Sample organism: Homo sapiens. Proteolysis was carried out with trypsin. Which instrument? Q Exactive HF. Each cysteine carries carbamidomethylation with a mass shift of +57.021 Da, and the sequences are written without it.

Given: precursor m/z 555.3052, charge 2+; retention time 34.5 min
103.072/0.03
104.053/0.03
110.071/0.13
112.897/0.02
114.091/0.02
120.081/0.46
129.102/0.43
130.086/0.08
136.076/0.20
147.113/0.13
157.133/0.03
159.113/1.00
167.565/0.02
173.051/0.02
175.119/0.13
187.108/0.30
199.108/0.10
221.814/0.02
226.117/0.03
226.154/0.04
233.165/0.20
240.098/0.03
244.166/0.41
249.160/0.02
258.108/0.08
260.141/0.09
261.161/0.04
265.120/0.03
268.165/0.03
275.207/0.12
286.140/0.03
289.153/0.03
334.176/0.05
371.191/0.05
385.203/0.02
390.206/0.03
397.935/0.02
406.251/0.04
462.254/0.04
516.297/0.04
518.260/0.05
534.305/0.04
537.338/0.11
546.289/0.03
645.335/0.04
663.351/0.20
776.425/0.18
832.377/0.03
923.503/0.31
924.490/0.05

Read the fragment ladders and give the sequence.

For the precursor at m/z 555.3052 in charge state 2+, the neutral mass is 1108.596 Da.

y ions read from the C-terminal end; the starting point is water plus a proton (19.018):
y1 147.113: +128.095 = K
y2 275.207: +128.094 = K
y3 406.251: +131.044 = M
y4 534.305: +128.054 = Q
y5 663.351: +129.046 = E
y6 776.425: +113.074 = L/I
y7 923.503: +147.078 = F
MH+ minus the last y ion: 186.10 = a gap that could be S + V

b ions in order from the N-terminus, measured from a proton (1.007):
b2 187.108: +186.101 = a gap that could be S + V
b3 334.176: +147.068 = F

That gives [gap 186.101]FLEQMKK; these steps do not settle the rest. L stands for leucine or isoleucine, which have the same mass.

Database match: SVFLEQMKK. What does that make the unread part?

- SV: calculated 186.100, observed 186.101
The peptide's calculated mass is 1108.595 Da.

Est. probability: 0.99
Peak labels: a(2) 159.113, immonium F 120.081, y(1)-H2O 129.102, y(7) 923.503, b(2) 187.108, y(5) 663.351, internal FL-CO 233.165, y(6) 776.425, y(1) 147.113, y(2) 275.207, internal MK 260.141, internal EQ 258.108, y(1)-NH3 130.086, b(3) 334.176, internal FLEQ 518.260, internal LEQ 371.191, y(7)++ 462.254, internal FL 261.161, y(5)-H2O 645.335, y(4)-H2O 516.297, y(3) 406.251, y(4) 534.305, internal EQ-H2O 240.098, immonium M 104.053